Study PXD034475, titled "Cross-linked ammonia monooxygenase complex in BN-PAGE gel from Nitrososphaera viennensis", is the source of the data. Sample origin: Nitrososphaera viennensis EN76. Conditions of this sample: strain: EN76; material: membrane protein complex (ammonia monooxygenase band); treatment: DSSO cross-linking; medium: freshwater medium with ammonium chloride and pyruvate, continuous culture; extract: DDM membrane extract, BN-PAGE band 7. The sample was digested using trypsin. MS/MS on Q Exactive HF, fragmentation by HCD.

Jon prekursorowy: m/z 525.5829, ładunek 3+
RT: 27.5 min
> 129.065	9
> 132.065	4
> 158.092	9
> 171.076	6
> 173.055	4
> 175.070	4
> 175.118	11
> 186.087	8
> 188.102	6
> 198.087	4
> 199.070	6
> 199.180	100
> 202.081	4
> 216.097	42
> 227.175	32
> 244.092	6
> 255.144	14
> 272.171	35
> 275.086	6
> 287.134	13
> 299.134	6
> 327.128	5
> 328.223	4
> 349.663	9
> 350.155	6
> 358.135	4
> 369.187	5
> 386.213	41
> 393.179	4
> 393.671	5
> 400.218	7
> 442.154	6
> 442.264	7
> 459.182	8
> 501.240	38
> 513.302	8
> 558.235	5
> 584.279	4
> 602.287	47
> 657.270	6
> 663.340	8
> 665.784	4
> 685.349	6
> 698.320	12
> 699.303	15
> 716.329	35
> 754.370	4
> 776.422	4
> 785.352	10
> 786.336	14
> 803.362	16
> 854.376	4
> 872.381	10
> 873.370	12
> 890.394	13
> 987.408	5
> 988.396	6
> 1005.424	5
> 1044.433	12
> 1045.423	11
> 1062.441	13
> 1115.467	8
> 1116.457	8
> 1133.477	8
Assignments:
- 175.118: y1 +R
- 272.171: y2 +P
- 386.213: y3 +N
- 501.240: y4 +D
- 602.287: y5 +T
- 716.329: y6 +N
- 803.362: y7 +S
- 890.394: y8 +S
- 1005.424: y9 +D
- 1062.441: y10 +G
- 1133.477: y11 +A
- 227.175: b2 +LI
- 328.223: b3 +T
- 442.264: b4 +N
- 513.302: b5 +A
- 685.349: b7 +GD
- 158.092: y1-NH3
- 255.144: y2-NH3
- 369.187: y3-NH3
- 584.279: y5-H2O
- 698.320: y6-H2O
- 699.303: y6-NH3
- 349.663: y6-H2O²⁺
- 350.155: y6-NH3²⁺
- 785.352: y7-H2O
- 786.336: y7-NH3
- 393.179: y7-H2O²⁺
- 393.671: y7-NH3²⁺
- 872.381: y8-H2O
- 873.370: y8-NH3
- 987.408: y9-H2O
- 988.396: y9-NH3
- 1044.433: y10-H2O
- 1045.423: y10-NH3
- 1115.467: y11-H2O
- 1116.457: y11-NH3
- 558.235: y11-H2O²⁺
- 665.784: y13-H2O²⁺
- 754.370: b8-H2O
- 199.180: a2
- 129.065: int. AG
- 173.055: int. GD
- 175.070: int. SS
- 186.087: int. NA
- 188.102: int. TN-CO
- 198.087: int. TN-H2O
- 202.081: int. SN
- 216.097: int. TN
- 244.092: int. AGD
- 287.134: int. TNA
- 327.128: int. DNP
- 358.135: int. NAGD
- 400.218: int. ITNA
Top hit: LITNAGDSSNTDNPR (99%)
Mods: none | Molecular formula: C62H103N21O27 | Monoisotopic mass: 1573.7332 Da | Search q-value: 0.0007 | Source protein: Putative 2-alkenal reductase (NVIE_011300, A0A060HP70) | Location: 41-55 | Species: Nitrososphaera viennensis | Measured neutral mass: 1573.727 Da | Residues whose order the peaks leave open: none